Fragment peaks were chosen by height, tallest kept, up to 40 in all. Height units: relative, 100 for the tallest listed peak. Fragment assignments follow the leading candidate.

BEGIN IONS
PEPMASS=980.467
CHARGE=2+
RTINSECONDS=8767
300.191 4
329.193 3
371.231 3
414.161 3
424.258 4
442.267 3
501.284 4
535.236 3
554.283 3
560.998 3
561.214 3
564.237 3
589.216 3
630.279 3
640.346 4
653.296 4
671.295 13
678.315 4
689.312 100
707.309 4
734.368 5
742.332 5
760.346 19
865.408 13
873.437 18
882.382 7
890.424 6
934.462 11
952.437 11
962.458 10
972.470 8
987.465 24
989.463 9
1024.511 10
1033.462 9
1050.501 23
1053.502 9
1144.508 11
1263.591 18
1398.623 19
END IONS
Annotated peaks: y5 535.24 | y7 689.31 | y8 760.35 | y9 873.44 | y10 1033.46 | b3 300.19 | b4 371.23 | b5 442.27 | y7-H2O 671.30 | y8-H2O 742.33 | y11-NH3 1144.51 | b5-H2O 424.26 | int. PGGSD 414.16
What it could be:
1. SVLAALEDQC[Carbamidomethyl]LAPGGSDEK (90%)
Bond coverage: 8 of 18; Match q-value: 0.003; Source protein: Myosin-A (O00934); Location: 539-557; Precursor neutral mass: 1958.919 Da; Peptide ends: one end was not made by the enzyme; Residues whose order the peaks leave open: S1-L3, L6-Q9, P13-G14, G15-K19

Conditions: Organisms in this study: Homo sapiens and Toxoplasma gondii RH. Sample conditions: strain: RH AP2XII-1 mAID / AP2XI-2 mAID; material: infected human foreskin fibroblast cells; genotype: AP2XII-1 and AP2XI-2 conditional double knockdown (auxin-inducible degron); treatment: indole-3-acetic acid (AP2 depletion); time: 48 h; medium: DMEM with 10% fetal bovine serum. The digestion used trypsin. Mass spectrometer: Q Exactive HF.